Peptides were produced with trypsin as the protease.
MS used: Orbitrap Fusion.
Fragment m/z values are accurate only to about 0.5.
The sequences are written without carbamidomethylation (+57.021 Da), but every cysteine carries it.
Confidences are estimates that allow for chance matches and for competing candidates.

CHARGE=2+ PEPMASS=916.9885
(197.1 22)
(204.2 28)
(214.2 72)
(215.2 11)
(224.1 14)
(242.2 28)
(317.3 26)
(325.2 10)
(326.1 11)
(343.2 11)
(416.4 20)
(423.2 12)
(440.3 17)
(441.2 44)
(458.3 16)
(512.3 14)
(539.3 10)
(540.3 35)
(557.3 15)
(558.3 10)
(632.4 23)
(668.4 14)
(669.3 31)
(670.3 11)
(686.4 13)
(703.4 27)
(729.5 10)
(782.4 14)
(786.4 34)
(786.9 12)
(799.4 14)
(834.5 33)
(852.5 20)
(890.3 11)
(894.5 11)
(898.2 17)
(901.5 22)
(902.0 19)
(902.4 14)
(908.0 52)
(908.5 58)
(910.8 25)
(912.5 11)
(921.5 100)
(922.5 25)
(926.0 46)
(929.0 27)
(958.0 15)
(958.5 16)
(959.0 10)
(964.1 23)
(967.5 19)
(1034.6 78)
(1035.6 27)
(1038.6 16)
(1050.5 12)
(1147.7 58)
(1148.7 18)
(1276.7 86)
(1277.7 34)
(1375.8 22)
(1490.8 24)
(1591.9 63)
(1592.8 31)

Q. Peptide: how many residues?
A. Length: 17 residues.

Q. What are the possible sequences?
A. QITDVELLSMASEVLGK
Probability: 0.99

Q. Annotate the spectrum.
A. y(9) at 921.5, y(12) at 1276.7, y(10) at 1034.6, a(2) at 214.2, y(15) at 1591.9, y(11) at 1147.7, parent-18(2+) at 908.0, b(4)-17 at 441.2, b(5)-17 at 540.3, y(12) isotope at 1277.7, y(8) at 834.5, y(15) isotope at 1592.8, b(6)-17 at 669.3, y(2) at 204.2, b(2) at 242.2, y(7) at 703.4, y(10) isotope at 1035.6, y(3) at 317.3, y(9) isotope at 922.5, y(14) at 1490.8, y(6) at 632.4, y(13) at 1375.8, y(4) at 416.4, y(11) isotope at 1148.7, b(4)-18 at 440.3, b(4) at 458.3, b(5) at 557.3, b(7) at 799.4, b(7)-17 at 782.4, b(6)-18 at 668.4, b(2)-18 at 224.1, b(6) or y(7)-17 at 686.4, b(8) at 912.5, b(6)-17 isotope at 670.3, b(8)-18 at 894.5, b(3)-17 at 326.1, b(3) at 343.2, b(5)-18 at 539.3, b(3)-18 at 325.2

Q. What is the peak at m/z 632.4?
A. m/z 632.4 is identified as y(6), representing the last 6 residues (SEVLGK), charge 1+.

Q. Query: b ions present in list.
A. b2, b3, b4, b5, b7 and b8.